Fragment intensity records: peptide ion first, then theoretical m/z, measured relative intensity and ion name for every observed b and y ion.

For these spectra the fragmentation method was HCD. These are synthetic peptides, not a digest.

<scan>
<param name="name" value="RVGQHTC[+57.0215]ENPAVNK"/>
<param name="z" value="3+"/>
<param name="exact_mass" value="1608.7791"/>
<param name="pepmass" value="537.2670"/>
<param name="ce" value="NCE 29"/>
<mzs>131.081 147.113 261.156 289.662 340.185 360.224 420.201 431.261 441.257 466.219 484.722 516.743 528.314 541.743 578.316 590.270 625.788 642.357 675.323 679.363 727.346 771.400 931.430 1032.478 1082.480</mzs>
<intensities>3 25 40 19 25 9 9 5 12 5 13 12 21 100 23 35 88 7 25 5 6 13 28 6 8</intensities>
<annotation>"y2++" "y1+" "y2+" "b5++" "b6++" "y3+" "b7++" "y4+" "b4+" "y8++" "b8++" "y9++" "y5+" "b9++" "b5+" "b10++" "b11++" "y6+" "b12++" "b6+" "y13++" "y7+" "y8+" "y9+" "b9+"</annotation>
</scan>

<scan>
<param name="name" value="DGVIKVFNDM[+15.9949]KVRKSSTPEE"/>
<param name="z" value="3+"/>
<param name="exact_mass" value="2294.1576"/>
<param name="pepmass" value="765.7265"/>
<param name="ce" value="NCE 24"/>
<mzs>148.060 272.124 374.156 385.208 475.203 580.817 612.372 649.268 654.335 681.858 711.848 768.870 823.956 842.404 891.938 955.986 961.512 988.510 1012.528 1074.560</mzs>
<intensities>20 82 100 30 9 6 16 6 62 7 15 9 9 50 86 87 70 18 36 10</intensities>
<annotation>"y1+" "b3+" "y3+" "b4+" "y4+" "y10++" "b6+" "y6+" "y11++" "b12++" "y12++" "y13++" "b14++" "y14++" "y15++" "y16++" "b17++" "b9+" "y17++" "b19++"</annotation>
</scan>

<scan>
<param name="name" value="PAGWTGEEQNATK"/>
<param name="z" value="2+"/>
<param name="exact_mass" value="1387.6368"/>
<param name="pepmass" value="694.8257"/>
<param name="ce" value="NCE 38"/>
<mzs>147.113 169.097 226.119 248.160 319.198 412.198 433.241 513.246 561.299 690.342 819.384 876.406 977.453 1163.533 1220.554 1291.591</mzs>
<intensities>20 71 100 21 13 10 23 6 22 26 12 46 55 8 28 17</intensities>
<annotation>"y1+" "b2+" "b3+" "y2+" "y3+" "b4+" "y4+" "b5+" "y5+" "y6+" "y7+" "y8+" "y9+" "y10+" "y11+" "y12+"</annotation>
</scan>

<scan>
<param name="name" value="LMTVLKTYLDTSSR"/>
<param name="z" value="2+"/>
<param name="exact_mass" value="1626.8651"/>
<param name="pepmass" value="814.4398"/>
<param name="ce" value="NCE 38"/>
<mzs>175.119 245.132 262.151 346.180 349.183 421.206 445.248 450.231 535.777 558.332 565.258 592.320 678.342 692.378 787.475 841.405 942.453 1070.548 1183.632 1282.700 1383.748</mzs>
<intensities>27 58 5 58 7 1 8 82 8 2 19 3 17 2 2 38 100 66 53 11 12</intensities>
<annotation>"y1+" "b2+" "y2+" "b3+" "y3+" "y7++" "b4+" "y4+" "y9++" "b5+" "y5+" "y10++" "y6+" "y12++" "b7+" "y7+" "y8+" "y9+" "y10+" "y11+" "y12+"</annotation>
</scan>

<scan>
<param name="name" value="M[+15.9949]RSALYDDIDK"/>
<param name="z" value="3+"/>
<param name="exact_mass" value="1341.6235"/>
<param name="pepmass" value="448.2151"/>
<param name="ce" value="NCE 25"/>
<mzs>147.113 196.092 231.610 245.629 262.140 288.152 303.142 304.144 375.224 384.674 391.176 441.216 462.213 484.711 490.251 575.297 598.301 605.278 738.360 768.341 853.387 881.425 968.414</mzs>
<intensities>9 1 5 1 15 3 1 1 12 19 4 2 93 1 25 100 5 78 4 71 1 3 1</intensities>
<annotation>"y1+" "b3++" "b4++" "y4++" "y2+" "b5++" "y5++" "b2+" "y3+" "y6++" "b3+" "y7++" "b4+" "b8++" "y4+" "b5+" "y10++" "y5+" "b6+" "y6+" "b7+" "y7+" "b8+"</annotation>
</scan>

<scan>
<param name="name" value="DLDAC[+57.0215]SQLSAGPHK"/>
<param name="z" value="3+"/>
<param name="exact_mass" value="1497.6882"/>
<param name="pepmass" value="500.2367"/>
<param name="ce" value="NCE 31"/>
<mzs>147.113 191.116 219.627 229.118 255.145 284.172 298.661 344.145 355.203 381.224 415.182 419.233 438.246 462.749 509.283 542.764 575.213 578.282 596.315 635.796 662.245 709.399 790.304 837.458 924.490 1084.520</mzs>
<intensities>9 1 1 50 1 9 4 27 2 16 7 2 39 12 33 53 4 25 100 41 2 61 2 21 56 9</intensities>
<annotation>"y1+" "y3++" "y4++" "b2+" "y5++" "y2+" "y6++" "b3+" "y7++" "y3+" "b4+" "y8++" "y4+" "y9++" "y5+" "y10++" "b5+" "y11++" "y6+" "y12++" "b6+" "y7+" "b7+" "y8+" "y9+" "y10+"</annotation>
</scan>

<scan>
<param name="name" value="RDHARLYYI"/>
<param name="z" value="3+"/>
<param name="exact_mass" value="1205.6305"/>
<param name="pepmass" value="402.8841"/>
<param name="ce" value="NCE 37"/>
<mzs>132.102 205.101 272.135 295.165 318.670 375.212 409.194 456.744 480.231 749.417</mzs>
<intensities>23 5 25 3 100 26 10 19 9 2</intensities>
<annotation>"y1+" "b3++" "b2+" "y2+" "b5++" "b6++" "b3+" "b7++" "b4+" "b6+"</annotation>
</scan>